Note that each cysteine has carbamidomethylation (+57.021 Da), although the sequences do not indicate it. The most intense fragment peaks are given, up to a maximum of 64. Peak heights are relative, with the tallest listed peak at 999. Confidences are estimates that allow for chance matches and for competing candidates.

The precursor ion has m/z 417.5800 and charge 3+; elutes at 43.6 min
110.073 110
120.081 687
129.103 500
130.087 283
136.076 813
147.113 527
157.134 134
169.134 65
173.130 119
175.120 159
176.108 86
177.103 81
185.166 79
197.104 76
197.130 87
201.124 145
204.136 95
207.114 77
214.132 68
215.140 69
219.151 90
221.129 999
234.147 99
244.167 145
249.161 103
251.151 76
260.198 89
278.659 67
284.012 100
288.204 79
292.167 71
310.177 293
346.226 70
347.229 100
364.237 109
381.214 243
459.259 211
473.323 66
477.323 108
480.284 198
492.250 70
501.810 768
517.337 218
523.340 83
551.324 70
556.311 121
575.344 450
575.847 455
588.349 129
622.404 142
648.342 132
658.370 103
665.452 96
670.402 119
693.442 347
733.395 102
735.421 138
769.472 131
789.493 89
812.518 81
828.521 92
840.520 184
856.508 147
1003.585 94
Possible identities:
  TFGRPVIVAYK (0.99)
Modified residues: none
Monoisotopic mass: 1249.7183 Da
Precursor error: -0.1 ppm
Explained intensity: 56%
Bond coverage: 8 of 10
Protein match: Dolichyl-diphosphooligosaccharide--protein glycosyltransferase subunit 1 (RPN1, P04843)
Residues: 403-413
Taxon: Homo sapiens
Measured neutral mass: 1249.718 Da
Residues the ladder does not order: G3-R4, P5-V6
Peak assignments:
mz,ion
221.129,a2
136.076,immonium Y
501.810,y9²⁺
120.081,immonium F
147.113,y1
129.103,y1-H2O
575.847,y10²⁺ isotope
575.344,y10²⁺
310.177,y2
130.087,y1-NH3
381.214,y3
480.284,y4
658.370,b6
789.493,y7
197.130,internal-PV
292.167,y2-H2O
214.132,internal-GR
169.134,internal-PV-CO

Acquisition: The sample originates from Homo sapiens. Fragmentation type: HCD.